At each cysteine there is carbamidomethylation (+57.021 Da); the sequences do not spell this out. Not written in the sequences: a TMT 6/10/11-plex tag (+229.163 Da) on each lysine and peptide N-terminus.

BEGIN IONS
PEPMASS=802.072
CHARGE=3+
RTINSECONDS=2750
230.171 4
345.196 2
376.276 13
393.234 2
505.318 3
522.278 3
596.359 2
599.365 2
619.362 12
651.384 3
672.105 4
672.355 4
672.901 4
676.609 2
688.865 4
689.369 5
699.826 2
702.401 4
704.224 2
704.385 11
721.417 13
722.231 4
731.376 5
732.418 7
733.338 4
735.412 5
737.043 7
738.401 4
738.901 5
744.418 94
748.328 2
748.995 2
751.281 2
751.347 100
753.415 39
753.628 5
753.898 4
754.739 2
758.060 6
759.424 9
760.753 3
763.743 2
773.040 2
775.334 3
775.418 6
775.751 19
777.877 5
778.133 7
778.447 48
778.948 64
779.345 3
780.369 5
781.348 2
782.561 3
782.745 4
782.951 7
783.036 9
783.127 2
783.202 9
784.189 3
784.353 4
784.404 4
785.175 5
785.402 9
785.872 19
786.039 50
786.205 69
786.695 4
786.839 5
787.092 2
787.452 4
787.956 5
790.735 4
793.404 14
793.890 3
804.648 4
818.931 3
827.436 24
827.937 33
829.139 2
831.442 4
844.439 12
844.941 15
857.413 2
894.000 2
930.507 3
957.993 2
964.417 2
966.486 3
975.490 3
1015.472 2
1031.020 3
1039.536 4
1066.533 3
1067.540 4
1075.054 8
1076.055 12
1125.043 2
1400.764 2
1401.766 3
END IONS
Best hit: YENDPNGKVET(ph)NEK
How sure: high
Close rivals: nothing close
PTMs: phosphorylation on T11 | Chemical formula: C92[13C]12H166N22[15N]3O37P | Calculated monoisotopic mass: 2403.1928 Da | Intensity explained: 38% | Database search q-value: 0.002 | Protein match: Uncharacterized protein (PF3D7_1442400, Q8IL47) | Organism: Plasmodium falciparum | Measured neutral mass: 2403.194 Da | Residues whose order the peaks leave open: N3-D4, P5-K8, E10-T11
Ion assignments: 376.276 (y1 +K) | 505.318 (y2 +E) | 619.362 (y3 +N) | 827.436 (y10 2+) | 393.234 (b1 +Y) | 522.278 (b2 +E) | 751.347 (b4 +ND) | 688.865 (b8 2+) | 738.401 (b9 2+ +V) | 702.401 (y4-H3PO4) | 831.442 (y5-H3PO4) | 930.507 (y6-H3PO4) | 672.901 (y8-H3PO4 2+) | 778.447 (y10-H3PO4 2+) | 733.338 (b4-H2O) | 844.439 (b11-H3PO4 2+) | 230.171 (whole tag) | 689.369 (b8 2+ 13C) | 738.901 (b9 2+ 13C) | 778.948 (y10-H3PO4 2+ 13C) | 827.937 (y10 2+ 13C) | 844.941 (b11-H3PO4 2+ 13C)

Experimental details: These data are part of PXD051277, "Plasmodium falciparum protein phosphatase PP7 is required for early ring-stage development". The biological material was derived from Plasmodium falciparum 3D7. The proteins were cleaved with trypsin. Setup: Orbitrap Eclipse, CID.